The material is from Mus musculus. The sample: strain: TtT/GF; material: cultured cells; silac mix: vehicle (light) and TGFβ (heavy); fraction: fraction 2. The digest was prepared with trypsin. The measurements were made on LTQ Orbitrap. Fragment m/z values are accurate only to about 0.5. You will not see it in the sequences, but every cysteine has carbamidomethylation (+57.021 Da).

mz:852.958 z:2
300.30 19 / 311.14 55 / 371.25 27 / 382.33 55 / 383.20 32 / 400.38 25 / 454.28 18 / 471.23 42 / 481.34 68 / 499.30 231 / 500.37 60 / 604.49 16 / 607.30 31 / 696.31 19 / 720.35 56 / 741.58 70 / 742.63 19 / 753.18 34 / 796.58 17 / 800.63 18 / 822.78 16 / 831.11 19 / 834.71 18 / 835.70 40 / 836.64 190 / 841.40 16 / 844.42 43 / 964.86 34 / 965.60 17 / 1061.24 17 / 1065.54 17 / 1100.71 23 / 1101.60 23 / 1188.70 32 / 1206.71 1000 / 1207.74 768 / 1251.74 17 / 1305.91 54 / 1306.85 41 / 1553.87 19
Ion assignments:
* 311.14 = b(3)-H2O
* 382.33 = b(4)-H2O
* 400.38 = b(4)
* 454.28 = y(4)
* 471.23 = a(5)
* 481.34 = b(5)-H2O
* 499.30 = b(5)
* 500.37 = b(5)+i
* 753.18 = y(14)^2
* 1188.70 = y(11)-H2O
* 1206.71 = y(11)
* 1207.74 = y(11)+i
* 1251.74 = b(12)
* 1305.91 = y(12)
* 1306.85 = y(12)+i
Candidate: EAQAVPATLQELEATK(+6) (prob. 0.90)
Modified residues: a heavy SILAC label on K16
Molecular formula: C67[13C]6H123N19O27
Backbone bonds with an ion: 4 of 15
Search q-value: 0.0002
Source protein: Plectin (Plec, Q9QXS1)
Protein positions: 1259-1274
Protein's organism: Mus musculus
Observed mass: 1703.901 Da